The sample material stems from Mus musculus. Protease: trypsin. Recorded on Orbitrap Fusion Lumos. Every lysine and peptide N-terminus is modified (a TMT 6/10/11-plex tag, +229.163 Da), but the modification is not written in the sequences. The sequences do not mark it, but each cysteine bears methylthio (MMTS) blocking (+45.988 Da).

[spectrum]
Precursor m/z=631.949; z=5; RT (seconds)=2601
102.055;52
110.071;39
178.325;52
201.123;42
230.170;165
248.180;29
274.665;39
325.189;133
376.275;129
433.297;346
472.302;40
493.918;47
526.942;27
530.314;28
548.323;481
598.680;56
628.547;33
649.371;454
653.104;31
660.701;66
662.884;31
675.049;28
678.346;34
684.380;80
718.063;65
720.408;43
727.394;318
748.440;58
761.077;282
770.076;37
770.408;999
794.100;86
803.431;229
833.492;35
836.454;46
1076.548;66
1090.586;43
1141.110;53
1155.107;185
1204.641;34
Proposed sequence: HSEGVKVEVVRDGEAEEVVTN[Deamidated]GK (prob. 98%)
Mods: deamidation on N21 | Share of listed intensity explained: 81% | Backbone bonds with an ion: 11 of 22 | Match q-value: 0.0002 | From protein: Protein-arginine deiminase type-2 (Padi2, Q08642) | Location: 52-74 | Taxon: Mus musculus | Order not fixed by the main ion series: H1-E8, V9-D12, G13-E14
Assigned peaks: 102.055 (immonium E), 110.071 (immonium H), 201.123 (int VT), 230.170 (cleaved tag), 274.665 (y3++), 325.189 (y4++), 376.275 (y1), 433.297 (y2), 530.314 (y3-H2O), 548.323 (y3), 598.680 (b12+++), 628.547 (precursor-NH3^5), 649.371 (y4), 660.701 (b14+++), 662.884 (b8++), 684.380 (b15+++), 727.394 (b16+++), 748.440 (y5), 770.408 (b17+++), 803.431 (b18+++), 836.454 (b19+++), 1090.586 (b16++), 1155.107 (b17++), 1204.641 (b18++)